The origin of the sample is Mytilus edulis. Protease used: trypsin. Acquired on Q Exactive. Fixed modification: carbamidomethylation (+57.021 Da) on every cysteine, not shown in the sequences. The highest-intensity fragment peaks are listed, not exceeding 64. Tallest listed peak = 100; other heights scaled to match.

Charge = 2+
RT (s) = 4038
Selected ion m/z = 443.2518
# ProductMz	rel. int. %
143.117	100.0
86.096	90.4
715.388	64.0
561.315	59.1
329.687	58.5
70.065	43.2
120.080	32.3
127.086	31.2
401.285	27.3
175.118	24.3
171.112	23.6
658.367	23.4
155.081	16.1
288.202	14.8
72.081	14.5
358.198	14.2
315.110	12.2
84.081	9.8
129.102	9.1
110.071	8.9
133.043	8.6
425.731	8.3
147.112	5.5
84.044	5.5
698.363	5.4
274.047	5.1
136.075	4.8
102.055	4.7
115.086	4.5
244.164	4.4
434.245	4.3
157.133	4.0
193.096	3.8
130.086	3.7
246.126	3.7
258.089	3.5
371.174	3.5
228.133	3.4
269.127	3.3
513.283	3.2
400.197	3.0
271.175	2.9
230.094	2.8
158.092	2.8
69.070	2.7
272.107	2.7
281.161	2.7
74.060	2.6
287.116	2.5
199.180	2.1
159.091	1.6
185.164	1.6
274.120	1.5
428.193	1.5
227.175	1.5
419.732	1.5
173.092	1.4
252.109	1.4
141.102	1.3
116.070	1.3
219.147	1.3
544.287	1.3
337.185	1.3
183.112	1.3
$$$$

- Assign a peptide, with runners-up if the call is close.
  GLGPCLLR, very strong, 99%

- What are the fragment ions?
  70.065 imm(P)
86.096 imm(L/I)
127.086 int(GP-CO)
133.043 imm(C(cam))
143.117 a2
155.081 int(GP)
158.092 y1-NH3
171.112 b2
175.118 y1
199.180 int(LL-CO)
227.175 int(LL)
228.133 b3
230.094 int(PC-CO)
246.126 int(CL-CO)
258.089 int(PC)
271.175 y2-NH3
274.120 int(CL)
281.161 y4++
288.202 y2
315.110 int(GPC)
329.687 y5++
358.198 y6++
371.174 int(PCL)
401.285 y3
428.193 int(LGPC)
434.245 parent-H2O++
544.287 y4-NH3
561.315 y4
658.367 y5
698.363 y6-NH3
715.388 y6

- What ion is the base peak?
  The ion at m/z 143.117 is a2, corresponding to the first 2 residues (GL), charge 1+, minus CO.